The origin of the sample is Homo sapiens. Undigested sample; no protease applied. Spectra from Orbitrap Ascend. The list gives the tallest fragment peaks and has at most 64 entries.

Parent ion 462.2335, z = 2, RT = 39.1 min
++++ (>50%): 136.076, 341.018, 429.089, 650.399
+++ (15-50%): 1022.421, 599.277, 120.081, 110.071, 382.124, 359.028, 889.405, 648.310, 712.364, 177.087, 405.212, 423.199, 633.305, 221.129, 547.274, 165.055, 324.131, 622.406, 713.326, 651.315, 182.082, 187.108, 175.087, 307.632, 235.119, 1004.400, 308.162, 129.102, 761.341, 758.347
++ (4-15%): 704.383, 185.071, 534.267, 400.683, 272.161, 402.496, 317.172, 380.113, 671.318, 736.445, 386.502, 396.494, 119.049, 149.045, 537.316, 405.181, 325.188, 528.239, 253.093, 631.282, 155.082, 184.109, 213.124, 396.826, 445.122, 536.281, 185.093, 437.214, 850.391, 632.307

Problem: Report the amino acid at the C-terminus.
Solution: Alanine (A)

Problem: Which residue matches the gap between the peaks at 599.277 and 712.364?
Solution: The gap equals 113.087 and corresponds to leucine or isoleucine (L/I), which has a residue mass of 113.084.

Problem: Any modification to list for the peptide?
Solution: No, there is none to report.

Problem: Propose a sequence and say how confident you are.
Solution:
#1 NPLADHVSA (prob. 99%)

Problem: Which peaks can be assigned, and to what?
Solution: 177.087 y2, 528.239 y5, 599.277 y6, 712.364 y7, 405.212 y8^2+, 325.188 b3, 648.310 b6, 308.162 b3-NH3, 631.282 b6-NH3, 184.109 a2, 110.071 imm(H)

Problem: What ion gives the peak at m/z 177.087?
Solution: Assignment for m/z 177.087: y2, i.e. the last 2 residues (SA), charge 1+.

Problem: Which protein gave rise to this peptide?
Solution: E3 ubiquitin-protein ligase MARCHF5 (MARCHF5, Q9NX47), residues 198 to 206.

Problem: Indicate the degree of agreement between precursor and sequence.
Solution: The mass error is +1.7 ppm, as the calculated m/z is 462.2327.

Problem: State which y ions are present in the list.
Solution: y2, y5, y6, y7 and y8.